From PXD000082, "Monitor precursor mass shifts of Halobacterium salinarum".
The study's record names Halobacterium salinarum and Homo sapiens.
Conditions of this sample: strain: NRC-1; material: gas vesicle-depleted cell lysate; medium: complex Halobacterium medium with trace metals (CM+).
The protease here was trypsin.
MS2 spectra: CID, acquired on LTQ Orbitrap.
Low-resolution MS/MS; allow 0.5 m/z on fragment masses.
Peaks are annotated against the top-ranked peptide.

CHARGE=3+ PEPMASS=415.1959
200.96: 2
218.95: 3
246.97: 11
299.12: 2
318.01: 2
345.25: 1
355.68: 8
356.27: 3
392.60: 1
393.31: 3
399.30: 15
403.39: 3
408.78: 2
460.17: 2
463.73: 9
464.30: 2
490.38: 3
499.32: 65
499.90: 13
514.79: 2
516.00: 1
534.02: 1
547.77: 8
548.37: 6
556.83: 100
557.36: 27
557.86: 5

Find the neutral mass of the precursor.
1242.566 Da = 3 × (m/z − 1.00728).

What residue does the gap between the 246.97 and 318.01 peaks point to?
The difference is 71.04, which corresponds to alanine (A), residue mass 71.04.

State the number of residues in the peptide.
It contains 11 residues.

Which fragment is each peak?
y4 (460.17), y6^2 (355.68), y8^2 (463.73), y9^2 (499.32), y10^2 (556.83), b2 (246.97), b3 (318.01), a2 (218.95)

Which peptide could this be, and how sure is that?
- MDASELHDAVR: 99%

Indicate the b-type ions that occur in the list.
b2 and b3.

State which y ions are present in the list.
y4, y6, y8, y9 and y10.

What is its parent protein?
Ferritin domain protein (VNG_2392H, Q9HMT8, Halobacterium salinarum), residues 1 to 11.

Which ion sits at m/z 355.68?
At m/z 355.68: y6^2, corresponding to the last 6 residues (LHDAVR), charge 2+.